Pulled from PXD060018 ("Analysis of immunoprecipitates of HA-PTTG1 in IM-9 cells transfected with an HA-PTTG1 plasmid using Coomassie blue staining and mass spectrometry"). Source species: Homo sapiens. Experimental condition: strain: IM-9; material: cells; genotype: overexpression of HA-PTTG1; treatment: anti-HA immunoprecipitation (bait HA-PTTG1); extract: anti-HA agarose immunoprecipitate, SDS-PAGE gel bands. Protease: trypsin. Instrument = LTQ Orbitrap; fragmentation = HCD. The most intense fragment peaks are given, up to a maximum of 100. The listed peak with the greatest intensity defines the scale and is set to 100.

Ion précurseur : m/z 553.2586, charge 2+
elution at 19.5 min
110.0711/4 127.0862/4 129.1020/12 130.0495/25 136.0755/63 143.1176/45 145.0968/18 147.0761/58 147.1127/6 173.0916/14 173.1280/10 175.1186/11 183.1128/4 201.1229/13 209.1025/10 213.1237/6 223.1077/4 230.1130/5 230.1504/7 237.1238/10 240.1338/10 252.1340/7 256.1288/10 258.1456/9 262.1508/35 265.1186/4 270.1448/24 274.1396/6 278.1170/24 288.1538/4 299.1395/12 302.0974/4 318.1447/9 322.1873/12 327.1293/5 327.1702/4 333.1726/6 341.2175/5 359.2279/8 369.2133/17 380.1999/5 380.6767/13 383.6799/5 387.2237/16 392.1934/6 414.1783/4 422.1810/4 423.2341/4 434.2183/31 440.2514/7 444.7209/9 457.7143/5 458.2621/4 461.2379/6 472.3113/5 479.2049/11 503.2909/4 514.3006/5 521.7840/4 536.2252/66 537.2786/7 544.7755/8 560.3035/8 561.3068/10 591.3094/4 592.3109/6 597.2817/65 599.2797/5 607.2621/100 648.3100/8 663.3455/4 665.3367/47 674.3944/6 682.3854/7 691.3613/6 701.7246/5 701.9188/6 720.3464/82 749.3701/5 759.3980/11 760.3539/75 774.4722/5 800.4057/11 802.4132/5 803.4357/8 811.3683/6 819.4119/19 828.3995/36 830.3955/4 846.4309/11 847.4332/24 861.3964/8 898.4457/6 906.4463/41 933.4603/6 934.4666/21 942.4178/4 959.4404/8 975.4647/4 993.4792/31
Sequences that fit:
1. AHLTNQYMQ: confident, 99%
PTMs: none
Molecular formula: C47H72N14O15S
Theoretical neutral mass: 1104.5022 Da
Precursor mass error: +0.4 ppm
Matched intensity: 22%
Cleavages seen: 7 of 8
Peptide ends: one end was not made by the enzyme
Identified fragments: y1 147.0761; y2 278.1170; b2 209.1025; b3 322.1873; b4 423.2341; b5 537.2786; b6 665.3367; b6++ 333.1726; b7 828.3995; b8 959.4404; y1-NH3 130.0495; b6-NH3 648.3100; b7-NH3 811.3683; b8-NH3 942.4178; a7 800.4057; Imm-H 110.0711; Imm-Y 136.0755